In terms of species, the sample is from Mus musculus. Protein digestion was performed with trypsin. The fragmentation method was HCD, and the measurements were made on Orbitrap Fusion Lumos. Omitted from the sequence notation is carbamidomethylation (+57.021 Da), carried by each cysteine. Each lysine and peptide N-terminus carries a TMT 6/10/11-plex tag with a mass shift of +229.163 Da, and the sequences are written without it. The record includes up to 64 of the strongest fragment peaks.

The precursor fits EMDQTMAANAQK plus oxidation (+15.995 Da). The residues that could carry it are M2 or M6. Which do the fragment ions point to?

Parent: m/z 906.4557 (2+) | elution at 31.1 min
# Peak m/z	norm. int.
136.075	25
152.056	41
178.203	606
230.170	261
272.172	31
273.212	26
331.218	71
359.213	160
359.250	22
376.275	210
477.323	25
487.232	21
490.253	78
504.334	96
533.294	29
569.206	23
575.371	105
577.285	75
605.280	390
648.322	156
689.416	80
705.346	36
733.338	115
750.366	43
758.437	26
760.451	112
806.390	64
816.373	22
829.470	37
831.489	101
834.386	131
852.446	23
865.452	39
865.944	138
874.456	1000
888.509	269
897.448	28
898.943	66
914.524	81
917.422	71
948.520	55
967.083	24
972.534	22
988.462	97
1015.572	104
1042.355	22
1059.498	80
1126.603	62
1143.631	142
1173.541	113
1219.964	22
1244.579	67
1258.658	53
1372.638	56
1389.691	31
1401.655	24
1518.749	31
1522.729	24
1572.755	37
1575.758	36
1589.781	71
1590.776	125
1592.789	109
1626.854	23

The answer is M6, corresponding to EMDQTM[+15.9949]AANAQK. Putting the modification on M6 matches b3+ at 605.280, b4+ at 733.338 and b5+ at 834.386; putting it on M2 does not.

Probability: 99%
Assignments: 376.275 y1+, 504.334 y2+, 575.371 y3+, 689.416 y4+, 760.451 y5+, 831.489 y6+, 359.213 b1+, 490.253 b2+, 605.280 b3+, 733.338 b4+, 834.386 b5+, 359.250 y1-NH3+, 914.524 y7-CH4SO+, 1015.572 y8-CH4SO+, 1143.631 y9-CH4SO+, 1258.658 y10-CH4SO+, 1389.691 y11-CH4SO+, 816.373 b5-H2O+, 917.422 b6-CH4SO+, 988.462 b7-CH4SO+, 1059.498 b8-CH4SO+, 1173.541 b9-CH4SO+, 1244.579 b10-CH4SO+, 1372.638 b11-CH4SO+, 331.218 a1+, 577.285 a3+, 705.346 a4+, 806.390 a5+, 874.456 p-CH4SO++, 897.448 p-H2O++, 230.170 tag ion